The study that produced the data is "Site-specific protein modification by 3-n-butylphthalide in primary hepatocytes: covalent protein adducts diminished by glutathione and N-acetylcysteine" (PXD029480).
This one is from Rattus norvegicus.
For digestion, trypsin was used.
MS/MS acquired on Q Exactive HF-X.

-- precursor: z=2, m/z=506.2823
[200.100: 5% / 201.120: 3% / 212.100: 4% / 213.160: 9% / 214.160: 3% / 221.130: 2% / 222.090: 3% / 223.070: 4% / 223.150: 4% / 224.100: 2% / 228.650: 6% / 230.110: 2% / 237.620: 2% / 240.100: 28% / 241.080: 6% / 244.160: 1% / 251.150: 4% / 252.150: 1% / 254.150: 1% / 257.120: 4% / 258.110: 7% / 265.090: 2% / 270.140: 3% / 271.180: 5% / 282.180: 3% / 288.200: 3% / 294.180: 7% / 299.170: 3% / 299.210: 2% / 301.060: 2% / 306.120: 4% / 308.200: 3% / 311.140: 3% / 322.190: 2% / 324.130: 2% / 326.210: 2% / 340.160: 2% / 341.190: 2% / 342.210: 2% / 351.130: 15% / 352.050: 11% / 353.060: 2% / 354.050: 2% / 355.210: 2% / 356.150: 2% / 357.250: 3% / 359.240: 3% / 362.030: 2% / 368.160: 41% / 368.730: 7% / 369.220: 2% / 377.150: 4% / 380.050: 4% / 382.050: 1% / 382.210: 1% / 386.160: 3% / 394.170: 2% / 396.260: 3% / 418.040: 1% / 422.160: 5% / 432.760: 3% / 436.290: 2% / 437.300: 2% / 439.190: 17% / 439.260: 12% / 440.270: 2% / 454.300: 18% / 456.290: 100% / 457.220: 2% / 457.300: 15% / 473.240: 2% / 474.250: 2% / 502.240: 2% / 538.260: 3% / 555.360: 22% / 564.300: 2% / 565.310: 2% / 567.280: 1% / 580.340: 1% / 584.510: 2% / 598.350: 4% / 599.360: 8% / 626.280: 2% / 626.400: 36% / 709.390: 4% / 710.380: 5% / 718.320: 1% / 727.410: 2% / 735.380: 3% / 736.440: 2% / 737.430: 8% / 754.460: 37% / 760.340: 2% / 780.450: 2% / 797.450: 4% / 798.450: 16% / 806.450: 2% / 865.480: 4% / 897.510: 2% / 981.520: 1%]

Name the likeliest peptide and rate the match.
- EQQAVPALR, probability 99%

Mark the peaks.
456.29,y4
368.16,b3-18
754.46,y7
626.40,y6
240.10,b2-18
555.36,y5
439.19,b4-18
439.26,y4-17
737.43,y7-17
258.11,b2
228.65,y4(2+)
241.08,b2-17
271.18,y2-17
865.48,y8-17
282.18,internal PAL
288.20,y2
538.26,b5-18
359.24,y3
299.17,internal QAV
386.16,b3
230.11,a2
369.22,y7-17(2+)
342.21,y3-17

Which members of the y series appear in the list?
y2, y3, y4, y5, y6 and y7.

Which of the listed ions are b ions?
b2 and b3.

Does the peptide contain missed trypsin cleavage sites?
No, none.